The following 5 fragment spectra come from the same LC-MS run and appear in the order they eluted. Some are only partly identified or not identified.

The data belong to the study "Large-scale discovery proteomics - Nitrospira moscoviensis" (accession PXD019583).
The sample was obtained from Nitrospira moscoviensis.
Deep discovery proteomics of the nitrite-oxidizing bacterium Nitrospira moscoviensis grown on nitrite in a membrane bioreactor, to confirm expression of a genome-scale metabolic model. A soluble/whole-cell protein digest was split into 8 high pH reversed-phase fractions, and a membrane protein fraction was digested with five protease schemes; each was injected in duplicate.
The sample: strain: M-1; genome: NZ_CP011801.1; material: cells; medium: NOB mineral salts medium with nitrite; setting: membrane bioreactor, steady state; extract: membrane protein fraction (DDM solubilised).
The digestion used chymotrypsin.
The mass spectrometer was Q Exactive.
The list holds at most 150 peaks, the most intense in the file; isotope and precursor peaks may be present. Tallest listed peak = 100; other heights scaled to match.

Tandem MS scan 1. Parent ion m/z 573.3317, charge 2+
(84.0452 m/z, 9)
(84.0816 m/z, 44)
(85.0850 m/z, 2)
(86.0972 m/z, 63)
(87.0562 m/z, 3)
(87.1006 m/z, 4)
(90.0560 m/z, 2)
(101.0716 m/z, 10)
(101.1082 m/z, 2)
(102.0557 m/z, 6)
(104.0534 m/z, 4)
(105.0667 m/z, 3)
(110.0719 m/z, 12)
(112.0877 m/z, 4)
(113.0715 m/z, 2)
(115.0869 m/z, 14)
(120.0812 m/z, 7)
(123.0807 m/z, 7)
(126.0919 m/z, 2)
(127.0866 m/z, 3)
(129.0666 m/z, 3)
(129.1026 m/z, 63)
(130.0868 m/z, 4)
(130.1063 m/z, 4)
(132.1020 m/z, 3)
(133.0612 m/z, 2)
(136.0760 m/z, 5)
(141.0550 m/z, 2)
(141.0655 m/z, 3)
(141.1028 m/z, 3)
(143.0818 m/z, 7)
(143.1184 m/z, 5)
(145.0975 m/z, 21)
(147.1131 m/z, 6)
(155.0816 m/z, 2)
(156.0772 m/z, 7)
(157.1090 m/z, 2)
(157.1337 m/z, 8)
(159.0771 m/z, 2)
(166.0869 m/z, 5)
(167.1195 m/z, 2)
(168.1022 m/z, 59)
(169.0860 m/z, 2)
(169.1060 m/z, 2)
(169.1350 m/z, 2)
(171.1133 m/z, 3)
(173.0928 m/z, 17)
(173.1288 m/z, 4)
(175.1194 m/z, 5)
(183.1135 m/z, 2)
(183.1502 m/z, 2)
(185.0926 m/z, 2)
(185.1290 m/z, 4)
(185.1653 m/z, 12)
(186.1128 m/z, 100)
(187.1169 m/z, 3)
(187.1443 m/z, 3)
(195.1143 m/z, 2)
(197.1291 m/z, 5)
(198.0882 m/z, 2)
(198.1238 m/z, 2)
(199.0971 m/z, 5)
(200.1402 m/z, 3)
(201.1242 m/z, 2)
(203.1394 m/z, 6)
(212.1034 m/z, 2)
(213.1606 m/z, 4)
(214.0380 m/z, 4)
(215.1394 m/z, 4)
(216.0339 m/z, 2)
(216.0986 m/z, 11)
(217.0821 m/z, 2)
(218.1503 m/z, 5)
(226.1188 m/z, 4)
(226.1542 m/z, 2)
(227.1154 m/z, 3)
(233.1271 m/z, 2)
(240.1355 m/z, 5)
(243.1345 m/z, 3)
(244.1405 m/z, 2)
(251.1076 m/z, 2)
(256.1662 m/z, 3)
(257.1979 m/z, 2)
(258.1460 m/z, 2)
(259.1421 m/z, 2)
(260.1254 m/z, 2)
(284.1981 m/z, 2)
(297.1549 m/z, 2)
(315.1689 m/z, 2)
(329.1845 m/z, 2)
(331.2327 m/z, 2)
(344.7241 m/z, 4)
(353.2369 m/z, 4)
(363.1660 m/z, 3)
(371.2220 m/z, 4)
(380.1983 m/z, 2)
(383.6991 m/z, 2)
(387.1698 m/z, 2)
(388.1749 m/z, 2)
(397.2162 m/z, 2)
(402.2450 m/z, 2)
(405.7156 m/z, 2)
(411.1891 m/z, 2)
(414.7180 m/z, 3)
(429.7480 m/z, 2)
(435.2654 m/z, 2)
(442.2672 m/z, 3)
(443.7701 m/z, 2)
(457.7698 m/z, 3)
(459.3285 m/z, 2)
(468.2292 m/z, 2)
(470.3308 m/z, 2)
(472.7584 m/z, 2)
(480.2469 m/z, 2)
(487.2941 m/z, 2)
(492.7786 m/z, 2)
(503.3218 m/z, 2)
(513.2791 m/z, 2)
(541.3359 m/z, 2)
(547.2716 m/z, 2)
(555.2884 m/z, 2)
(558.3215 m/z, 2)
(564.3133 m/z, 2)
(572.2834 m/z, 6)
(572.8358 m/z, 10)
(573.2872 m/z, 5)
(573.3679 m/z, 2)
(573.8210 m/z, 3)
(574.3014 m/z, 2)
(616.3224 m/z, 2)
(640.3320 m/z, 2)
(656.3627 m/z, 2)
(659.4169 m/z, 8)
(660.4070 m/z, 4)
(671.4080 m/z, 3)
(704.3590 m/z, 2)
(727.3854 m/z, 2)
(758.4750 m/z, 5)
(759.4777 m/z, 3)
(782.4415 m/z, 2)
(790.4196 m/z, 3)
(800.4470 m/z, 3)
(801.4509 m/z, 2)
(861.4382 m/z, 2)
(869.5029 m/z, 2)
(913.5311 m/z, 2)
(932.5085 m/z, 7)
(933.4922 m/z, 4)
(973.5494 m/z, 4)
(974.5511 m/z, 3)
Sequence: TASQVAEKIAK, 0.85; another sequence or form, 0.15
Calculated mass: 1144.6452 Da
Bonds covered: 8 of 10
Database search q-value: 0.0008
Source protein: Uncharacterized protein (NITMOv2_3415, A0A0K2GGR2)
Peak annotations: 147.1131 = y1, 218.1503 = y2, 331.2327 = y3, 459.3285 = y4, 659.4169 = y6, 758.4750 = y7, 443.7701 = y8^2, 973.5494 = y9, 487.2941 = y9^2, 173.0928 = b2, 260.1254 = b3, 388.1749 = b4, 129.1026 = y1-H2O, 130.0868 = y1-NH3, 200.1402 = y2-H2O, 201.1242 = y2-NH3, 371.2220 = y7-NH3^2, 869.5029 = y8-NH3, 435.2654 = y8-NH3^2, 155.0816 = b2-H2O, 145.0975 = a2, 297.1549 = int(SQV-H2O), 315.1689 = int(SQV), 329.1845 = int(AEK), 442.2672 = int(AEKI), 84.0452 = immonium E-H2O, 84.0816 = immonium K-NH3, 86.0972 = immonium L/I, 101.0716 = immonium Q, 101.1082 = immonium K, 102.0557 = immonium E, 85.0850 = immonium K-NH3 M+1, 87.1006 = immonium L/I M+1, 130.1063 = y1-H2O M+1, 759.4777 = y7 M+1, 974.5511 = y9 M+1

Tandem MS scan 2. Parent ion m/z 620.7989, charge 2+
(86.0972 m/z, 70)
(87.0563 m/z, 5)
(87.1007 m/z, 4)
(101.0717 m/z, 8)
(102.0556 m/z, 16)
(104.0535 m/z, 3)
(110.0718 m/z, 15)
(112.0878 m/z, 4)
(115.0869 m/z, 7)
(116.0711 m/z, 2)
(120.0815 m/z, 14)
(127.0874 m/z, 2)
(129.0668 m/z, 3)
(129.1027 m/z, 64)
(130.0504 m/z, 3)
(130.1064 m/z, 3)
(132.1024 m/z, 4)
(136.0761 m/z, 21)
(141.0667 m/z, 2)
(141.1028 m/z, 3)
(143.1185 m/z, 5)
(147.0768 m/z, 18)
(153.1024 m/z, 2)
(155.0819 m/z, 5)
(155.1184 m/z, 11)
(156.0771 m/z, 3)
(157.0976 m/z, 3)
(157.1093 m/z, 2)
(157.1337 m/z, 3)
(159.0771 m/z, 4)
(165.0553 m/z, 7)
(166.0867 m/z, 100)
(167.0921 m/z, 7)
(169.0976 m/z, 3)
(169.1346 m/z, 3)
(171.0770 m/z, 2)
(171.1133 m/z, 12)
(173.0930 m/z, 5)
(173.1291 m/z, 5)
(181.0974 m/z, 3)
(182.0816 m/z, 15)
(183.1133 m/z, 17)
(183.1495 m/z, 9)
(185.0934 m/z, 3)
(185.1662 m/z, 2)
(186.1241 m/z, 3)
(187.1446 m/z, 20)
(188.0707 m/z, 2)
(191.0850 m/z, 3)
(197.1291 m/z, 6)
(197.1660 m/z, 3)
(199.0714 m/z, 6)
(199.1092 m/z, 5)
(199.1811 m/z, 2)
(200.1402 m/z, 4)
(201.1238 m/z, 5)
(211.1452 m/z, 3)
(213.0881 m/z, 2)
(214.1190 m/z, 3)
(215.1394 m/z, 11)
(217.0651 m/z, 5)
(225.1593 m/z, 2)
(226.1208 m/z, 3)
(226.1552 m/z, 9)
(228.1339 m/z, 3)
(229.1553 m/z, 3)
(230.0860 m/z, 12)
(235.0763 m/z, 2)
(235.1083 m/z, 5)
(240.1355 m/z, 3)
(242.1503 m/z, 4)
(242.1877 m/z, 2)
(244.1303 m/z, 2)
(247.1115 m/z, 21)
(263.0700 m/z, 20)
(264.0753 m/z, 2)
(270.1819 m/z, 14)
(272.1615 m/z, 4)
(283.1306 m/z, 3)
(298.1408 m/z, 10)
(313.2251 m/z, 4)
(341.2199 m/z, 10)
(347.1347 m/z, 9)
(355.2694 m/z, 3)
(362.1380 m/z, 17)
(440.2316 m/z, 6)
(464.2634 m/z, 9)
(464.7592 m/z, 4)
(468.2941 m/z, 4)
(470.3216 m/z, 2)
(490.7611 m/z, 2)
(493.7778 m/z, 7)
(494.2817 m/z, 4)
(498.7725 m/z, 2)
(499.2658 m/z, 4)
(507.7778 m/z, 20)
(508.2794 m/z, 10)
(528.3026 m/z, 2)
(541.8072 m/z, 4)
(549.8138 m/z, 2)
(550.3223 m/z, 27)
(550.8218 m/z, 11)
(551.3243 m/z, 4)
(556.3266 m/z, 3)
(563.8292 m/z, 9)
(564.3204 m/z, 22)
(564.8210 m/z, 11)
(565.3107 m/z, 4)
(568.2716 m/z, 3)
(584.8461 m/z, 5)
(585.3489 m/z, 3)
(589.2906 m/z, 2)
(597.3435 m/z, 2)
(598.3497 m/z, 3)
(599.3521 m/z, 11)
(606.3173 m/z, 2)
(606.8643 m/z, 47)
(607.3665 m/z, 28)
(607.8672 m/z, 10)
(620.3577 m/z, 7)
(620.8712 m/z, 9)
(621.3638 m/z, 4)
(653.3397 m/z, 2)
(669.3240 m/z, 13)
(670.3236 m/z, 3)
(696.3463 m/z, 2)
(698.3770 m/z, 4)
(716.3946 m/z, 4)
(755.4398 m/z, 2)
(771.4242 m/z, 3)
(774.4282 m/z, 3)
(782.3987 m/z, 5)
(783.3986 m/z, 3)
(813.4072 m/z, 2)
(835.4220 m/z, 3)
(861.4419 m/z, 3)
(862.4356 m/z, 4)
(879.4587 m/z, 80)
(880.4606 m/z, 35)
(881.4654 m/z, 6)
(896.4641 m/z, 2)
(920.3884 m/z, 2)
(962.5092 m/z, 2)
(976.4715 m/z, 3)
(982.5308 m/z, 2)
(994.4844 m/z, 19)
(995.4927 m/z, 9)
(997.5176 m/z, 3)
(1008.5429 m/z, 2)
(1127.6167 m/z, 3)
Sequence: VM(ox)DPITRETY, 0.99
Calculated mass: 1239.5805 Da
Bonds covered: 7 of 9
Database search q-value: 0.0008
Source protein: Glutamine synthetase (glnA, A0A0K2G9R8)
Peak annotations: 182.0816 = y1, 283.1306 = y2, 568.2716 = y4, 669.3240 = y5, 782.3987 = y6, 879.4587 = y7, 440.2316 = y7^2, 994.4844 = y8, 247.1115 = b2, 362.1380 = b3, 861.4419 = y7-H2O, 862.4356 = y7-NH3, 976.4715 = y8-H2O, 183.1133 = b2-CH4SO, 298.1408 = b3-CH4SO, 508.2794 = b5-CH4SO, 468.2941 = int(PITR), 86.0972 = immonium L/I, 102.0556 = immonium E, 104.0535 = immonium M, 112.0878 = immonium R-NH3, 136.0761 = immonium Y, 87.1007 = immonium L/I M+1, 670.3236 = y5 M+1, 783.3986 = y6 M+1, 880.4606 = y7 M+1, 881.4654 = y7 M+2, 995.4927 = y8 M+1

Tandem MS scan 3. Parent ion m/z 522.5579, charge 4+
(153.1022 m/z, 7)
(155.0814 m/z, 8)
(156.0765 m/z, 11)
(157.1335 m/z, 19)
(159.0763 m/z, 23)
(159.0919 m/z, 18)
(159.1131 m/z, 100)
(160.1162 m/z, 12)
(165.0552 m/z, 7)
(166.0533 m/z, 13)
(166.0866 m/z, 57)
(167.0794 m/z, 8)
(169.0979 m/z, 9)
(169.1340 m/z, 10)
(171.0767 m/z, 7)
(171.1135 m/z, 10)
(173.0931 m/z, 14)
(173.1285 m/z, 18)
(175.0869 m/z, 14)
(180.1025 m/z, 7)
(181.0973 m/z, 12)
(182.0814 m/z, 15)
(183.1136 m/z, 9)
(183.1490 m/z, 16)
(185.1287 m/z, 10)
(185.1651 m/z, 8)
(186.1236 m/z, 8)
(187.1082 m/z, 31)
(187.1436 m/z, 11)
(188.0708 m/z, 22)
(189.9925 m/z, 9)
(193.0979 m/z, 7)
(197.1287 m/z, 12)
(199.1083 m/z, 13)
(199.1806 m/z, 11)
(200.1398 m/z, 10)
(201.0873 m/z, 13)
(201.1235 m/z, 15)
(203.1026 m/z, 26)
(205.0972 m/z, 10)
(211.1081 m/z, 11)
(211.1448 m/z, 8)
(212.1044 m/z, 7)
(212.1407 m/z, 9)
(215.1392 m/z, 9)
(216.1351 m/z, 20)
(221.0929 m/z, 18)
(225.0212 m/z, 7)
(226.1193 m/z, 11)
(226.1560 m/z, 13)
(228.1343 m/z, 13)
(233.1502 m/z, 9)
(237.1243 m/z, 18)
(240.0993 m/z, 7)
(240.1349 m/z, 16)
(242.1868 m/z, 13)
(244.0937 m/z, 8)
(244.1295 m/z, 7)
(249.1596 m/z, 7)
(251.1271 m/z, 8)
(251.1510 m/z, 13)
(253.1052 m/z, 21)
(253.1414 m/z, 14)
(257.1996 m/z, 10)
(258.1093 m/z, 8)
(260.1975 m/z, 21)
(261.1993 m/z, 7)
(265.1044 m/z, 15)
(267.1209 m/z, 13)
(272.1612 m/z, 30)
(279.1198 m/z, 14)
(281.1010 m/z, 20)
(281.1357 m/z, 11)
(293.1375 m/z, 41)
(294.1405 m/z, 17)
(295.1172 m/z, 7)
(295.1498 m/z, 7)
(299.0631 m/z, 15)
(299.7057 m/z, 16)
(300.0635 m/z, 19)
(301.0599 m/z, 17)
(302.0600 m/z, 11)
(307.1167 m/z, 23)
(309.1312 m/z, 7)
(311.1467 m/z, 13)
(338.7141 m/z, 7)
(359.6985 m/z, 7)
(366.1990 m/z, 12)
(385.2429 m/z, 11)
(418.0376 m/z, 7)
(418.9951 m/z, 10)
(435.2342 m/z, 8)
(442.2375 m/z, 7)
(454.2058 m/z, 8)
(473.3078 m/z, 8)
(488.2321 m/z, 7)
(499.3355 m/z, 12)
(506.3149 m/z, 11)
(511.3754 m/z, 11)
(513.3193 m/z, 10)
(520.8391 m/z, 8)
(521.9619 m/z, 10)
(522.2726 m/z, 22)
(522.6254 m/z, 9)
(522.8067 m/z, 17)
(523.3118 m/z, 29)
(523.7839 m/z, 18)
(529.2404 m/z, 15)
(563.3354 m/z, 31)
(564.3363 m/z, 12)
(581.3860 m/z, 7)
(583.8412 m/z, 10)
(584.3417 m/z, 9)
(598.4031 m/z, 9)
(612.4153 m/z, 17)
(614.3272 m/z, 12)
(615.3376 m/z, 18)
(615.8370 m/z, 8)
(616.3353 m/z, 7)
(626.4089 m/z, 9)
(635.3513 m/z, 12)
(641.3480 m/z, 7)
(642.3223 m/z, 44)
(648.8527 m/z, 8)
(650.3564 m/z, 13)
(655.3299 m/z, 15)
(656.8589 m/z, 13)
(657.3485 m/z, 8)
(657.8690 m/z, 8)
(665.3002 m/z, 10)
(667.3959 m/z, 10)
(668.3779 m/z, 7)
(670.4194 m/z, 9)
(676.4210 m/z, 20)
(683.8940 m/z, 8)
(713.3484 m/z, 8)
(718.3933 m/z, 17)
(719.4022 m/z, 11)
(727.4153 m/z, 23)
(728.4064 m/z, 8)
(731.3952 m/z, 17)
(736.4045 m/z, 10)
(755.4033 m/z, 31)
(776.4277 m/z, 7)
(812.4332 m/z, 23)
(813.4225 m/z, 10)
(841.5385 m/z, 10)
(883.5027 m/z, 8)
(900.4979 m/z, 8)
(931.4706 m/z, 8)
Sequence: DKRLISKQEAEIIKRIM(ox), 0.70; another sequence or form, 0.30
Peak annotations: 166.0533 = y1, 435.2342 = y3, 563.3354 = y4, 676.4210 = y5, 338.7141 = y5^2, 731.3952 = y12^2, 244.1295 = b2, 513.3193 = b4, 626.4089 = b5, 841.5385 = b7, 215.1392 = y2-CH4SO, 499.3355 = y4-CH4SO, 615.3376 = y10-NH3^2, 226.1193 = b2-H2O, 641.3480 = b11-NH3^2, 216.1351 = a2, 598.4031 = a5, 564.3363 = y4 M+1, 615.8370 = y10-NH3^2 M+1, 616.3353 = y10-NH3^2 M+2

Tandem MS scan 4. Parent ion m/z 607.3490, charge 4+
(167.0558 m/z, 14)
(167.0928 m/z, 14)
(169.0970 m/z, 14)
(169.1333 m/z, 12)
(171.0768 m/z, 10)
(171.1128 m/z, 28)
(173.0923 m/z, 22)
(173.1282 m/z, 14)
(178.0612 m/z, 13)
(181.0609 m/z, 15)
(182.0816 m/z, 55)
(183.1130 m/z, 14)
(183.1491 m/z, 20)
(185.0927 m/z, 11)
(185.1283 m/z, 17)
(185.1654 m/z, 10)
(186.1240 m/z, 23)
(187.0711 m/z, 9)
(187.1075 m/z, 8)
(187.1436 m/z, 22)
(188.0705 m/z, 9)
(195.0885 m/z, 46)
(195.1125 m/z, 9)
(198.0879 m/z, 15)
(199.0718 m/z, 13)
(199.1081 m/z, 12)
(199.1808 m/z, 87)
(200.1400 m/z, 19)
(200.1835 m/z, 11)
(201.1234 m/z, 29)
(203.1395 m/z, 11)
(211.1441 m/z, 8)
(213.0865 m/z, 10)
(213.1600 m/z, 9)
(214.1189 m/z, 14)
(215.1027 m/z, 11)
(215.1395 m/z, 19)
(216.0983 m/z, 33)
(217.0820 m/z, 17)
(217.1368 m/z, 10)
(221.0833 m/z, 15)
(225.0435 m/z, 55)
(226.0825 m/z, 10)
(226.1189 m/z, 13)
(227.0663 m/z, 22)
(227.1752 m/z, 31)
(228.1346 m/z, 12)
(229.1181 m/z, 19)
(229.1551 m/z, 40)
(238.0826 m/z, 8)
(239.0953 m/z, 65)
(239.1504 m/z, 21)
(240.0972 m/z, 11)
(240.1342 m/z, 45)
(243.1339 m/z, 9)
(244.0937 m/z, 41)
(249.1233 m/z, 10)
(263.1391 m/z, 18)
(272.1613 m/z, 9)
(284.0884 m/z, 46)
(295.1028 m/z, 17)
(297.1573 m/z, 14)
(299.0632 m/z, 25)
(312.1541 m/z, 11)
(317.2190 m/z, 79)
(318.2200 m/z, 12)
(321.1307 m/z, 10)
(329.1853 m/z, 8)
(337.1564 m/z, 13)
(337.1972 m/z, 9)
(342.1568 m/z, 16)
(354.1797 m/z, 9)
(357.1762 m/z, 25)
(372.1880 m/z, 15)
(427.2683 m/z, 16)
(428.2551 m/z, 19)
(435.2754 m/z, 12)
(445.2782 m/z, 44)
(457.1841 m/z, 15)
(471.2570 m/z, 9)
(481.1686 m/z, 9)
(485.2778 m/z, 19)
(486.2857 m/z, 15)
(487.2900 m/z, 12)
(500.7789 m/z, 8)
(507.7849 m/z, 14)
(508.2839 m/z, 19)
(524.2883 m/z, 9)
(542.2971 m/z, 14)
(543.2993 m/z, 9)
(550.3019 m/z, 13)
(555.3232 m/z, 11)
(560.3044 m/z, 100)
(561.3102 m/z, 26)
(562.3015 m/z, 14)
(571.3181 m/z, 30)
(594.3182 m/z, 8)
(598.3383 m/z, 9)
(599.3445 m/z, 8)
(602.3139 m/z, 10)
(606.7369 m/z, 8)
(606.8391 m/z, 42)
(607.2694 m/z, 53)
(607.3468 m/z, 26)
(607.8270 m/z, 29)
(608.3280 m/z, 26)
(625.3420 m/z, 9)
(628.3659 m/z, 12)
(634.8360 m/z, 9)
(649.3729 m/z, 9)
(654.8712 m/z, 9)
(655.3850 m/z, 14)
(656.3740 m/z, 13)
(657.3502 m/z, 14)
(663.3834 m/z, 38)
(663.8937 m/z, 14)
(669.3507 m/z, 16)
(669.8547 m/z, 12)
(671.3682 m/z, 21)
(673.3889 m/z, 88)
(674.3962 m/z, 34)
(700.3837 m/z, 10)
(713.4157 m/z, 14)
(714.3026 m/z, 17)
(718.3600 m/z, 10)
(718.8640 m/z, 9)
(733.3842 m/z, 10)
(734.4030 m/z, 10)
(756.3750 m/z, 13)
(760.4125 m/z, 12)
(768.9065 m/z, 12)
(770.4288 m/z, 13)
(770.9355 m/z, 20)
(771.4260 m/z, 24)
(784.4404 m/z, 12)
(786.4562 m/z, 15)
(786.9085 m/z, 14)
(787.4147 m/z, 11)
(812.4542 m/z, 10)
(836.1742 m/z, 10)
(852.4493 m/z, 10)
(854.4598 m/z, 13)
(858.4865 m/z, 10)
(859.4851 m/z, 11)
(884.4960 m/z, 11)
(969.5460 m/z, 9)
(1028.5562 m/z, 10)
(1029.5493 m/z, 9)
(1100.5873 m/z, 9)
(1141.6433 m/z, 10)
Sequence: IIGDRQTGKTAIAVDTIIN(deam)QKGL, 0.98
Calculated mass: 2425.3540 Da
Bonds covered: 11 of 22
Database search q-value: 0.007
Source protein: ATP synthase subunit alpha (atpA, A0A0K2G725)
Peak annotations: 317.2190 = y3, 445.2782 = y4, 560.3044 = y5, 673.3889 = y6, 337.1972 = y6^2, 227.1752 = b2, 555.3232 = b5, 784.4404 = b7, 969.5460 = b9, 485.2778 = b9^2, 1141.6433 = b11, 571.3181 = b11^2, 663.3834 = b13^2, 770.4288 = b15^2, 171.1128 = y2-H2O, 427.2683 = y4-H2O, 428.2551 = y4-NH3, 654.8712 = b13-NH3^2, 199.1808 = a2, 607.3468 = precursor^4, 357.1762 = int(IN(deam)Q), 372.1880 = int(N(deam)QK), 200.1835 = a2 M+1, 318.2200 = y3 M+1, 561.3102 = y5 M+1, 674.3962 = y6 M+1, 770.9355 = b15^2 M+1

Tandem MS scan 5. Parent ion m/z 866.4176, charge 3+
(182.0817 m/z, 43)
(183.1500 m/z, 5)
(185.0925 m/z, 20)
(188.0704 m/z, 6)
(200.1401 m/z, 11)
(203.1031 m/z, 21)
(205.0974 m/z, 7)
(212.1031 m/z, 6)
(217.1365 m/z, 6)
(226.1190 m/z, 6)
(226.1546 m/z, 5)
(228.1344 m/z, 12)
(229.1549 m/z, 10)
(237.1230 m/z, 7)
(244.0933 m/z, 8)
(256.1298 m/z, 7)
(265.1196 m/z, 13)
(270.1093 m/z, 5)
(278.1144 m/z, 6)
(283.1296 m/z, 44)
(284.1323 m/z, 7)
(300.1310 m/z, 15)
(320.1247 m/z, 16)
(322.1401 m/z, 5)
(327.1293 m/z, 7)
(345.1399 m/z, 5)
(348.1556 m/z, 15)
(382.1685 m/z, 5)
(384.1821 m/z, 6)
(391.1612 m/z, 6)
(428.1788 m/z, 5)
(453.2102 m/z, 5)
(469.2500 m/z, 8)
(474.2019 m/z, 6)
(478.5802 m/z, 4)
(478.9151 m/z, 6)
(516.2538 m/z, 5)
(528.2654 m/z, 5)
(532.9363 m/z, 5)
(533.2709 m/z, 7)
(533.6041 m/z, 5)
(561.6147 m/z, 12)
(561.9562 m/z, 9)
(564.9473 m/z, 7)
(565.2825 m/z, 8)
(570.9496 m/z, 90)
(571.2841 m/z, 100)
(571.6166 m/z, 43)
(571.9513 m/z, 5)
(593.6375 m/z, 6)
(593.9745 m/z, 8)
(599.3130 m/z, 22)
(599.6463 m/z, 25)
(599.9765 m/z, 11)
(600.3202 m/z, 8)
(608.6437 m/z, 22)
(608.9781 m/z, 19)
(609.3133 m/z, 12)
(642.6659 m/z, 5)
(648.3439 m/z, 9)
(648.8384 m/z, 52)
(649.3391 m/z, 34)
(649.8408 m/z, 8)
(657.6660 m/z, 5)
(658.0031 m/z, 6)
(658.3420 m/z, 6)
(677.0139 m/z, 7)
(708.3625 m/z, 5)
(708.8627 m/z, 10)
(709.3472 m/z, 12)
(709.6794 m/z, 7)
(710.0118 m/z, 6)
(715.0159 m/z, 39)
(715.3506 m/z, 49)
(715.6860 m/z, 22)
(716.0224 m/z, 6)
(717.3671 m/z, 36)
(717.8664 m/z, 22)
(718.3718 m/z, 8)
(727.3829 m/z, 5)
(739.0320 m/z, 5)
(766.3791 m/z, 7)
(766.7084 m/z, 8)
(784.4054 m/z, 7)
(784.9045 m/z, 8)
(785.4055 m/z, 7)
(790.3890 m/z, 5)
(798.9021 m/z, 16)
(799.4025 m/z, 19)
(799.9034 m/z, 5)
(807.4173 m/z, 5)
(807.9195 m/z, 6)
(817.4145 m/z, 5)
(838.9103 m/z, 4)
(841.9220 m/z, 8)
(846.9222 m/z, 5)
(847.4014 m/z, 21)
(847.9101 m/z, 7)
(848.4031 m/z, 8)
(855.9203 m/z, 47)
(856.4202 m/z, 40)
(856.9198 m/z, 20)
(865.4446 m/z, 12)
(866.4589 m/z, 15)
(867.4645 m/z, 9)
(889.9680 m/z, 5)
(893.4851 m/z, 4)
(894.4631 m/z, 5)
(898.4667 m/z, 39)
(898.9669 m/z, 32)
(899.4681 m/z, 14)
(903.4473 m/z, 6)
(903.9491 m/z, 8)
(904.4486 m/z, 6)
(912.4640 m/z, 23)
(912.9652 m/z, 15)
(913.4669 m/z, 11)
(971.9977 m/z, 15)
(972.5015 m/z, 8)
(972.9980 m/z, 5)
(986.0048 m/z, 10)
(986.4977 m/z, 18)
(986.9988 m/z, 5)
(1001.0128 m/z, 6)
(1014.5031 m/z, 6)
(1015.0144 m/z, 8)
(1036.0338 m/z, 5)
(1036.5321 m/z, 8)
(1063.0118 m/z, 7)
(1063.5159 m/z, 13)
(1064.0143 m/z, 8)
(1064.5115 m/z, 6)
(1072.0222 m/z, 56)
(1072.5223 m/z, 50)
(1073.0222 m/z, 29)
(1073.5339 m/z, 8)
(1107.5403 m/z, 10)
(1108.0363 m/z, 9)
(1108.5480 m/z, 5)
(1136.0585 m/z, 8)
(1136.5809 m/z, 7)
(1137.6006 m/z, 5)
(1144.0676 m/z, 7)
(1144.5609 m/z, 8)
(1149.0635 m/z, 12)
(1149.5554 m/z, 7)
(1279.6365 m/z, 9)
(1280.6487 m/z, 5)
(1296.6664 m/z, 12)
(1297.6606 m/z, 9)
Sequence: no confident match